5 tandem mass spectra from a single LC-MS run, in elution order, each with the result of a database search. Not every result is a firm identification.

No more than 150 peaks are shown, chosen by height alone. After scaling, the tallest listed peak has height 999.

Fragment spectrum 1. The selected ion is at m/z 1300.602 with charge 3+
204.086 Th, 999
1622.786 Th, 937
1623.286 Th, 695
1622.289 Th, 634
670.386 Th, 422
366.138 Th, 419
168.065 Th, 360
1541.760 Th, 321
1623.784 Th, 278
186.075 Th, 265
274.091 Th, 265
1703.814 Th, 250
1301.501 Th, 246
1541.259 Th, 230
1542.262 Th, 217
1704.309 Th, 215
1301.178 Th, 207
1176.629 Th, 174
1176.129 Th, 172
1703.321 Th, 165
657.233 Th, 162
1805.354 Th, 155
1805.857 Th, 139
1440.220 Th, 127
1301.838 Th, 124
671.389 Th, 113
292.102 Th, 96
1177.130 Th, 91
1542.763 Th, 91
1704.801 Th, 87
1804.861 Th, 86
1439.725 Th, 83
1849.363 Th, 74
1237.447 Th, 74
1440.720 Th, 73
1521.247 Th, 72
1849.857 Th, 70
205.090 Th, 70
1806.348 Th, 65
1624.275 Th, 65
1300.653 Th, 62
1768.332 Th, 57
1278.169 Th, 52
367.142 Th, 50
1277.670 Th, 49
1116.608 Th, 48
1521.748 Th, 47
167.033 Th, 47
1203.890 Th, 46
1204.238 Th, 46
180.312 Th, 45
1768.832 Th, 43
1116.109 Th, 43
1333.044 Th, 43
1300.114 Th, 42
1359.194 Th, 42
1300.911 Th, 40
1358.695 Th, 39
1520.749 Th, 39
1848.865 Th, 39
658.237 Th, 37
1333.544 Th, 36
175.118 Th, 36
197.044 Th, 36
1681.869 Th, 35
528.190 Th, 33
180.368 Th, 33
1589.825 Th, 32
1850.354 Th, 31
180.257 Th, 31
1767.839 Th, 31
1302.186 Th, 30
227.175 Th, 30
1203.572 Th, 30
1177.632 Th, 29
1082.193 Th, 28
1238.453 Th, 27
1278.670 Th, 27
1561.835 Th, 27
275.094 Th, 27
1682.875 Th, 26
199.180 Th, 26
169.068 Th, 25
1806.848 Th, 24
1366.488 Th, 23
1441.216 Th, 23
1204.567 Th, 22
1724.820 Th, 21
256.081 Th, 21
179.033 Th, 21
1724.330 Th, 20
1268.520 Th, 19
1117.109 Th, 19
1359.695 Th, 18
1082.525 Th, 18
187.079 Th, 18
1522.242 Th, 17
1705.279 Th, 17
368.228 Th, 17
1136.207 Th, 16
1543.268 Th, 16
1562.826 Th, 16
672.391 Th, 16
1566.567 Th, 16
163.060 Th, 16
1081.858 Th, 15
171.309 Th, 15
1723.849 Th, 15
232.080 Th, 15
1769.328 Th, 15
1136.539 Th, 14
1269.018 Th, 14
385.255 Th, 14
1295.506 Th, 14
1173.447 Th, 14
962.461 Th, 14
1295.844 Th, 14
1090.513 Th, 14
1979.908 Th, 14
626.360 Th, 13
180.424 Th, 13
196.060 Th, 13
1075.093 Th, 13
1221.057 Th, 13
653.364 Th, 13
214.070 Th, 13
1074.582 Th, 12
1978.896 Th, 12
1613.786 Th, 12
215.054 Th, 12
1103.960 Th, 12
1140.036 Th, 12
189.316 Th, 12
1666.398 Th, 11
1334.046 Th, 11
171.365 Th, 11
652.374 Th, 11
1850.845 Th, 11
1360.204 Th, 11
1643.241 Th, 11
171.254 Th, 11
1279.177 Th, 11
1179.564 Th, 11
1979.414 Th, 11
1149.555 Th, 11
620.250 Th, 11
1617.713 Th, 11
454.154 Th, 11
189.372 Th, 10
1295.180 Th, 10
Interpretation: IIVPLNNREN(+1751.62)ISDPTSPLR
Estimated confidence: probable
Assigned peaks: 204.086 HexNAc oxonium, 670.386 y6, 366.138 HexHexNAc oxonium, 168.065 HexNAc-2H2O oxonium, 186.075 HexNAc-H2O oxonium, 274.091 NeuAc-H2O oxonium, 1176.629 Y1++ isotope, 1176.129 Y1++, 657.233 HexHexNAcNeuAc oxonium, 1440.220 Y4++ isotope, 671.389 y6 isotope, 292.102 NeuAc oxonium, 1177.130 Y1++ 2nd isotope, 1439.725 Y4++, 1440.720 Y4++ 2nd isotope, 1521.247 Y5++ isotope, 205.090 HexNAc oxonium isotope, 1278.169 Y2++ isotope, 367.142 HexHexNAc oxonium isotope, 1277.670 Y2++, 1521.748 Y5++ 2nd isotope, 1359.194 Y3++ isotope, 1358.695 Y3++, 1520.749 Y5++, 658.237 HexHexNAcNeuAc oxonium isotope, 175.118 y1, 528.190 Hex2HexNAc oxonium, 227.175 b2, 1177.632 Y1++ 3rd isotope, 1278.670 Y2++ 2nd isotope, 275.094 NeuAc-H2O oxonium isotope, 199.180 a2, 169.068 HexNAc-2H2O oxonium isotope, 1441.216 Y4++ 3rd isotope, 1359.695 Y3++ 2nd isotope, 187.079 HexNAc-H2O oxonium isotope, 1522.242 Y5++ 3rd isotope, 368.228 y3-NH3, 672.391 y6 2nd isotope, 385.255 y3, 1075.093 Y0++ isotope, 653.364 y6-NH3, 1074.582 Y0++, 652.374 y6-H2O, 1360.204 Y3++ 3rd isotope, 1279.177 Y2++ 3rd isotope

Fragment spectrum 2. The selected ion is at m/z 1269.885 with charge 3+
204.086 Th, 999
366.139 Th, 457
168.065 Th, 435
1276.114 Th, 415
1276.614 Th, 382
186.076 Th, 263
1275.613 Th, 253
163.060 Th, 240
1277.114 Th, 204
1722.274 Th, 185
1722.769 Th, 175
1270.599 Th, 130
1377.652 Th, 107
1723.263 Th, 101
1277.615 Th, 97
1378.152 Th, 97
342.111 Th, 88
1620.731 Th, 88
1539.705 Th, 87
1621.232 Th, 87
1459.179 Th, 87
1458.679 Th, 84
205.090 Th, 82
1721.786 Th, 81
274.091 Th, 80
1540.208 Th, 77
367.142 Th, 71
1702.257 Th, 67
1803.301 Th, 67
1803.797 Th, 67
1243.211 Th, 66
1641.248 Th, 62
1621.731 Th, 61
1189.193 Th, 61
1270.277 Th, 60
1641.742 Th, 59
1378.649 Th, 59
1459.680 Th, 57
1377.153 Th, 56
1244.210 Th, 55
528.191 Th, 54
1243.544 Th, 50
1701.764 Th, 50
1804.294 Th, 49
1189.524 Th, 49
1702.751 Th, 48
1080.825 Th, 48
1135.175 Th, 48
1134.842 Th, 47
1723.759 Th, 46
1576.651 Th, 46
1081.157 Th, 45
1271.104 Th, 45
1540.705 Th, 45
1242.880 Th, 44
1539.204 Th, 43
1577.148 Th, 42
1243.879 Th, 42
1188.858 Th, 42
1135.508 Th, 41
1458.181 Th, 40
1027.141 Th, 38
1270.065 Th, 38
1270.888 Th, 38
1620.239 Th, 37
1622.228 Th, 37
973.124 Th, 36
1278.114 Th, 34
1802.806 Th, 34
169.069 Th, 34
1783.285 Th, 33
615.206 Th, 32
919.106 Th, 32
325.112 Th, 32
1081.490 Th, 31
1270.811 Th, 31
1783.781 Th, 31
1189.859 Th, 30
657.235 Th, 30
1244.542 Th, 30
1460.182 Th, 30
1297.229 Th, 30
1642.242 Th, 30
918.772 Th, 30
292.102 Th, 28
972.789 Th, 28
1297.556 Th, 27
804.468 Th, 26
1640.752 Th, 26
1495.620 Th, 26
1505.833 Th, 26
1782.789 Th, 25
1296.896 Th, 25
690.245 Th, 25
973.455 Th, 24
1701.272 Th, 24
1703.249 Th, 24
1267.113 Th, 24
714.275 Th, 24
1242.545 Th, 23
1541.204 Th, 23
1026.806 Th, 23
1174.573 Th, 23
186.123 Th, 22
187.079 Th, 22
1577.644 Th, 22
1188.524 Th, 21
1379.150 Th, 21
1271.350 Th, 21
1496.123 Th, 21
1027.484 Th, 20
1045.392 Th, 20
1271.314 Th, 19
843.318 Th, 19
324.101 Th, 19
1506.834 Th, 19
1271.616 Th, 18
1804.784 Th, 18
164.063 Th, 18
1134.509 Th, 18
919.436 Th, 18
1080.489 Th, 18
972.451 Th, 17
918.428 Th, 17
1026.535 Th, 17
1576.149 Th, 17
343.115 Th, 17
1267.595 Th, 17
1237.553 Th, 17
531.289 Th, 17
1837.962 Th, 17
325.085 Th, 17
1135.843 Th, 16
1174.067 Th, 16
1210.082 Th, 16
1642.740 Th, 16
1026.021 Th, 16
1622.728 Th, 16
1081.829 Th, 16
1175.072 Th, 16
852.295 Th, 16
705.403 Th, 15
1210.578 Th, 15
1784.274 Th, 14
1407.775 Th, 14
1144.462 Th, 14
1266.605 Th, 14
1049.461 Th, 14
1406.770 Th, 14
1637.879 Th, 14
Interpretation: LAGKPTHVNVSVVMAEVDGTC(+57.02)Y plus an N-glycan near 1460 Da; its composition is open
Estimated confidence: probable
Assigned peaks: 204.086 HexNAc oxonium, 366.139 HexHexNAc oxonium, 168.065 HexNAc-2H2O oxonium, 1276.114 Y1++ isotope, 1276.614 Y1++ 2nd isotope, 186.076 HexNAc-H2O oxonium, 1275.613 Y1++, 1277.114 Y1++ 3rd isotope, 1377.652 Y2++ isotope, 1378.152 Y2++ 2nd isotope, 342.111 y2, 1620.731 Y5++ isotope, 1539.705 Y4++ isotope, 1621.232 Y5++ 2nd isotope, 1459.179 Y3++ 2nd isotope, 1458.679 Y3++ isotope, 205.090 HexNAc oxonium isotope, 1540.208 Y4++ 2nd isotope, 367.142 HexHexNAc oxonium isotope, 1621.731 Y5++ 3rd isotope, 1378.649 Y2++ 3rd isotope, 1459.680 Y3++ 3rd isotope, 1377.153 Y2++, 528.191 Hex2HexNAc oxonium, 1080.825 Y5+++ isotope, 1081.157 Y5+++ 2nd isotope, 1540.705 Y4++ 3rd isotope, 1539.204 Y4++, 1458.181 Y3++, 1620.239 Y5++, 973.124 Y3+++ 2nd isotope, 169.069 HexNAc-2H2O oxonium isotope, 615.206 y5, 1081.490 Y5+++ 3rd isotope, 972.789 Y3+++ isotope, 804.468 b8, 973.455 Y3+++ 3rd isotope, 714.275 y6, 1174.573 Y0++ isotope, 186.123 internal GK, 187.079 HexNAc-H2O oxonium isotope, 1045.392 y9, 843.318 y7, 324.101 y2-H2O, 1080.489 Y5+++, 972.451 Y3+++, 918.428 Y2+++, 343.115 y2 isotope, 1174.067 Y0++, 1175.072 Y0++ 2nd isotope, 705.403 b7, 1144.462 y10

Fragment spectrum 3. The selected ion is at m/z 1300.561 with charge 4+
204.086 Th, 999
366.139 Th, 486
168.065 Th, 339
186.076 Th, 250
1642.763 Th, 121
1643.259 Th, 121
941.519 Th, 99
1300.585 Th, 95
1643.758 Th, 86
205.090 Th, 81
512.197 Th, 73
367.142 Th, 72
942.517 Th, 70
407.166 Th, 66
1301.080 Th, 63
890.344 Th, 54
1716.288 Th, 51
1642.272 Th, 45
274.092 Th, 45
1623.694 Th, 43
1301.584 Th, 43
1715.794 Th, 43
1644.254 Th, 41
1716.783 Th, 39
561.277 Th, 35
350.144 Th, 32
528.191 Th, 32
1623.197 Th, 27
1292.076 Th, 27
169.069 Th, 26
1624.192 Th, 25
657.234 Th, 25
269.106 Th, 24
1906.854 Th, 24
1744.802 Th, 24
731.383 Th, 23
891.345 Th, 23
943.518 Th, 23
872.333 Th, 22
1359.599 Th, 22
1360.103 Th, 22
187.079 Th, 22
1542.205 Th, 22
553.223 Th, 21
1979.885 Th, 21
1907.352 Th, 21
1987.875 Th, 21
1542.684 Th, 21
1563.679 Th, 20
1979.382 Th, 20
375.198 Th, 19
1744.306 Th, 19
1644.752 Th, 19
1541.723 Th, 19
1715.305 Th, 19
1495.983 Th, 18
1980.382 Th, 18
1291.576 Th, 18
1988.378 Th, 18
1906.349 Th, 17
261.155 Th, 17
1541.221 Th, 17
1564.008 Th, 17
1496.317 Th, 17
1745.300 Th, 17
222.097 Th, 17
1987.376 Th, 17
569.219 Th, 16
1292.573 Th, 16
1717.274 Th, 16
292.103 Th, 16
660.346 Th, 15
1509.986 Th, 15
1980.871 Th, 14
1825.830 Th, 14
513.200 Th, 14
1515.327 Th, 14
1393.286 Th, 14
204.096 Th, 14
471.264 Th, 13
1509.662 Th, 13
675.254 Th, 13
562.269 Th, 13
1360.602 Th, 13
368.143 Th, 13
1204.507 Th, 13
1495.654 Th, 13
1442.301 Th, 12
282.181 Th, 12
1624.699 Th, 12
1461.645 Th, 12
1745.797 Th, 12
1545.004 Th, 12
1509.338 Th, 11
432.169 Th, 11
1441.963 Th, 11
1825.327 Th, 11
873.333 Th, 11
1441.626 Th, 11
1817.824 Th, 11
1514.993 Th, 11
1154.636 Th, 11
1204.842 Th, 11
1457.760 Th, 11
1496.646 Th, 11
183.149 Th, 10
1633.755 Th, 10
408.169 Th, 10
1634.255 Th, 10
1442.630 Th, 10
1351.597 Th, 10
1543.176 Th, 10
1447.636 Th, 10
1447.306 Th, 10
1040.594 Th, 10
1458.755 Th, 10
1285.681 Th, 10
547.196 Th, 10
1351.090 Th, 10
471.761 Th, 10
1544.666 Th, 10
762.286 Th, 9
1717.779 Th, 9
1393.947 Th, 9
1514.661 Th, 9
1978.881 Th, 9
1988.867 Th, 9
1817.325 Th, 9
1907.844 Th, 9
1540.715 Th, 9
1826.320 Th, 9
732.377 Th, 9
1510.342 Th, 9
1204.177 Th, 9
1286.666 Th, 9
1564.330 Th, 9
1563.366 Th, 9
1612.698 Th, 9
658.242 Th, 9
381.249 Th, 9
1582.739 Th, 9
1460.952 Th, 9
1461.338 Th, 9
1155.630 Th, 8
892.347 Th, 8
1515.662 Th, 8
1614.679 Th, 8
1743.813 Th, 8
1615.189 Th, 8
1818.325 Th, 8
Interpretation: no confident match

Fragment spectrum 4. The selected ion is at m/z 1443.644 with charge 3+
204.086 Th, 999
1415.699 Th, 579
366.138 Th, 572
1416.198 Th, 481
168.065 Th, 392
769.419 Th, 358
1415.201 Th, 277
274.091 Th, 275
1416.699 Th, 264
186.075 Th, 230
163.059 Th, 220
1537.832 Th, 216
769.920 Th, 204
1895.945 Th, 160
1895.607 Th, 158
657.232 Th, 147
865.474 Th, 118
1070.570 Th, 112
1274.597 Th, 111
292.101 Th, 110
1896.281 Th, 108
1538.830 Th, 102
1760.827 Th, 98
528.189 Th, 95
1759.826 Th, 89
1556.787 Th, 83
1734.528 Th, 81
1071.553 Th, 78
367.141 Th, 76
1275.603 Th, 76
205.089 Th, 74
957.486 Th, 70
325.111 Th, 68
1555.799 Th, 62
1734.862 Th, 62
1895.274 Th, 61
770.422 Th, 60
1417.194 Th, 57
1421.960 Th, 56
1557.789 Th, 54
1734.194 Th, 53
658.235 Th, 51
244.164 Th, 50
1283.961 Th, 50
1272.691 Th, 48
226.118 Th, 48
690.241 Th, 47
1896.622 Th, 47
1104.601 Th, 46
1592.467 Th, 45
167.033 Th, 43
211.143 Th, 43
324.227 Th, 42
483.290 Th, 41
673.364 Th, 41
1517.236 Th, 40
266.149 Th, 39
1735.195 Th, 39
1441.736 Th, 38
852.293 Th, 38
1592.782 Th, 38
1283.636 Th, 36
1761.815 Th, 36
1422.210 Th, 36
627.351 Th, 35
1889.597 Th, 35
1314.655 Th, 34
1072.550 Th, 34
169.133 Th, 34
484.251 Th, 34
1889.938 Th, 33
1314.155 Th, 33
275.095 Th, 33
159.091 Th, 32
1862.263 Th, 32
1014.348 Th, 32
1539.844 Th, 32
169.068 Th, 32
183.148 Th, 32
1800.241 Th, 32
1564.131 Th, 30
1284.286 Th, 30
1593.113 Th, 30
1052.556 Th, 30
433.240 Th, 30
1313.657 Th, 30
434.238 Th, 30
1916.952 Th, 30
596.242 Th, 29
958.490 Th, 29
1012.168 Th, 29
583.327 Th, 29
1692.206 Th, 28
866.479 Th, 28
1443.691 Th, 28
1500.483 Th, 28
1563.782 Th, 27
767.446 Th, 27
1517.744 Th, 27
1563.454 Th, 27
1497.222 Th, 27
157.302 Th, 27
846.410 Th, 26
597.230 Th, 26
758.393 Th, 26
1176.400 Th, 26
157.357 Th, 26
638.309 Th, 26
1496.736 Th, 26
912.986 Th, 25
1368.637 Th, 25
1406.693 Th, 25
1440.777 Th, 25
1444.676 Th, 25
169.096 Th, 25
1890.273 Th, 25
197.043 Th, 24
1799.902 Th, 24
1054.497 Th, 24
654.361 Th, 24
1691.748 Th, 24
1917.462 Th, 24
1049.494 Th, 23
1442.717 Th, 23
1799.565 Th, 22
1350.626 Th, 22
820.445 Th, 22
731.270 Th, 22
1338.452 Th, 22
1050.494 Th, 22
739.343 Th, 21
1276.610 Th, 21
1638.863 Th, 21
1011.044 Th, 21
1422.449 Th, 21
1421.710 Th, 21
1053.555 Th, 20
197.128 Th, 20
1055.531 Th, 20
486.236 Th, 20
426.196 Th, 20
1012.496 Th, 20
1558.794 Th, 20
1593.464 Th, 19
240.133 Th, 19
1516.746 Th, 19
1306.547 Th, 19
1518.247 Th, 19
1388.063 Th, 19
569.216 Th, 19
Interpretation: MATPLLMQALPM(+15.99)GALPQGPMQNATK plus an N-glycan near 1703 Da; its composition is open
Estimated confidence: probable
Assigned peaks: 204.086 HexNAc oxonium, 1415.699 Y1++ isotope, 366.138 HexHexNAc oxonium, 1416.198 Y1++ 2nd isotope, 168.065 HexNAc-2H2O oxonium, 1415.201 Y1++, 1416.699 Y1++ 3rd isotope, 186.075 HexNAc-H2O oxonium, 1070.570 b10, 528.189 Hex2HexNAc oxonium, 1759.826 Y5++, 367.141 HexHexNAc oxonium isotope, 205.089 HexNAc oxonium isotope, 957.486 b9, 1555.799 b15, 226.118 internal PQ, 211.143 internal PL, 324.227 internal PLL, 1517.236 Y2++ isotope, 627.351 b6, 1314.655 Y0++ 2nd isotope, 1314.155 Y0++ isotope, 169.068 HexNAc-2H2O oxonium isotope, 183.148 internal PL-CO, 1052.556 b10-H2O, 433.240 y4, 1313.657 Y0++, 958.490 b9 isotope, 583.327 internal PLLMQ, 1517.744 Y2++ 2nd isotope, 846.410 y8, 758.393 b7, 1054.497 y10-NH3, 654.361 internal PLLMQA, 1053.555 b10-H2O isotope, 486.236 internal PM(+15.99)GAL, 1516.746 Y2++, 1518.247 Y2++ 3rd isotope

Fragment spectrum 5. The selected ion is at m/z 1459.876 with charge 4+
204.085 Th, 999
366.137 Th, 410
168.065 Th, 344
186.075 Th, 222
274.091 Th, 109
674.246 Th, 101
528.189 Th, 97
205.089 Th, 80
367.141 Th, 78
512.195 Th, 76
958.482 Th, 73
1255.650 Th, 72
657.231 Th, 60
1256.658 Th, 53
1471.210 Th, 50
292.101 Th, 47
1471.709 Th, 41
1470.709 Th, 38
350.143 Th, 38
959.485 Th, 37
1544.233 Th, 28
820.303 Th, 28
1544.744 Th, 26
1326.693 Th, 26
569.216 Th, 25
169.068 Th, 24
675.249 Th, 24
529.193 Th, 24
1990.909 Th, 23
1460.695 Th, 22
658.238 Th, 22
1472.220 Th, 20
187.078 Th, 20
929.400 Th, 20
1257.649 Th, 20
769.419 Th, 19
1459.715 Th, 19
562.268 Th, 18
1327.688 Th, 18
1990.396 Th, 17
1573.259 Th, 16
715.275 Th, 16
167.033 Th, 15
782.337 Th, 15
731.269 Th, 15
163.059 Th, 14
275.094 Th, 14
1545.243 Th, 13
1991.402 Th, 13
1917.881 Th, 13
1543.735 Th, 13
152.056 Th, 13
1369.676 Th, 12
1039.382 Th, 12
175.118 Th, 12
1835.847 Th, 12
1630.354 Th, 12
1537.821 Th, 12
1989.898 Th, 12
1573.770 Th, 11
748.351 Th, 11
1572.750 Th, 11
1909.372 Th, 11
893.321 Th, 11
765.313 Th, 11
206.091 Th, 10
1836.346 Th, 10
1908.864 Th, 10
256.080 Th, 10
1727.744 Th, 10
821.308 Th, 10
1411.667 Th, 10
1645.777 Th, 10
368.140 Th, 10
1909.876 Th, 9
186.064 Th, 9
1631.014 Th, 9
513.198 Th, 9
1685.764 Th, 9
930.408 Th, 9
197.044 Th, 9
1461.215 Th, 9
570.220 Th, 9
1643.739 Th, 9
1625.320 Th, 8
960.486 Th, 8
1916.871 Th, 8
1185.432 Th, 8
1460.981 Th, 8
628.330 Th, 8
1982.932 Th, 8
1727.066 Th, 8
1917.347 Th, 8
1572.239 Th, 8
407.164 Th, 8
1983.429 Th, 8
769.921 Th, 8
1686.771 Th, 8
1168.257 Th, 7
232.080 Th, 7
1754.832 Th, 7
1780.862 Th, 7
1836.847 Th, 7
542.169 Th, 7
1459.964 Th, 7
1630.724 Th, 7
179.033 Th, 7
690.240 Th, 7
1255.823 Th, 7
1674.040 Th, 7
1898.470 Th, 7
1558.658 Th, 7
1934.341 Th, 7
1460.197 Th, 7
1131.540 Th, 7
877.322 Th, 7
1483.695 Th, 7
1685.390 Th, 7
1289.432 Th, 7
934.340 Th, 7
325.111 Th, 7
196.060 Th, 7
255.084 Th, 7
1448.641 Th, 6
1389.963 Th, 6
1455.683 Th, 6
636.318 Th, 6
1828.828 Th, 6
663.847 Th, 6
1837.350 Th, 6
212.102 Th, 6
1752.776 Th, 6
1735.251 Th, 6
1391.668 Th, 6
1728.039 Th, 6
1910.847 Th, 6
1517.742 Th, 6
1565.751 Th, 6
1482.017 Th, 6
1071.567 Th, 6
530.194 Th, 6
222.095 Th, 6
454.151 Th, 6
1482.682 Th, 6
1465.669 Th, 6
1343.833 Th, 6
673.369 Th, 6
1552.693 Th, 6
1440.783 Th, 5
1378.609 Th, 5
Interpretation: NPNNDQVFPNGTLAPSIPIWGGSWR carrying about 3098 Da of N-glycan of unsettled composition, taking the precursor as the M+1 isotope peak
Estimated confidence: probable
Assigned peaks: 204.085 HexNAc oxonium, 366.137 HexHexNAc oxonium, 168.065 HexNAc-2H2O oxonium, 186.075 HexNAc-H2O oxonium, 274.091 NeuAc-H2O oxonium, 528.189 Hex2HexNAc oxonium, 205.089 HexNAc oxonium isotope, 367.141 HexHexNAc oxonium isotope, 512.195 HexHexNAcFuc oxonium, 958.482 y8, 1255.650 y11, 657.231 HexHexNAcNeuAc oxonium, 1256.658 y11 isotope, 1471.210 Y1++ isotope, 292.101 NeuAc oxonium, 1471.709 Y1++ 2nd isotope, 1470.709 Y1++, 959.485 y8 isotope, 1544.233 Y1+Fuc++ isotope, 1544.744 Y1+Fuc++ 2nd isotope, 1326.693 y12, 169.068 HexNAc-2H2O oxonium isotope, 529.193 Hex2HexNAc oxonium isotope, 658.238 HexHexNAcNeuAc oxonium isotope, 1472.220 Y1++ 3rd isotope, 187.078 HexNAc-H2O oxonium isotope, 929.400 b8, 562.268 y5, 1327.688 y12 isotope, 782.337 b7, 275.094 NeuAc-H2O oxonium isotope, 1545.243 Y1+Fuc++ 3rd isotope, 1543.735 Y1+Fuc++, 175.118 y1, 748.351 y6, 765.313 b7-NH3, 206.091 HexNAc oxonium 2nd isotope, 368.140 HexHexNAc oxonium 2nd isotope, 513.198 HexHexNAcFuc oxonium isotope, 930.408 b8 isotope, 960.486 y8 2nd isotope, 212.102 internal PN, 530.194 Hex2HexNAc oxonium 2nd isotope

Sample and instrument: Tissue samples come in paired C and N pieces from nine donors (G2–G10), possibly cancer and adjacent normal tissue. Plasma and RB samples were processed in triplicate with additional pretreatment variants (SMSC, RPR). Proteins were cut into peptides with trypsin. Fragmentation: HCD.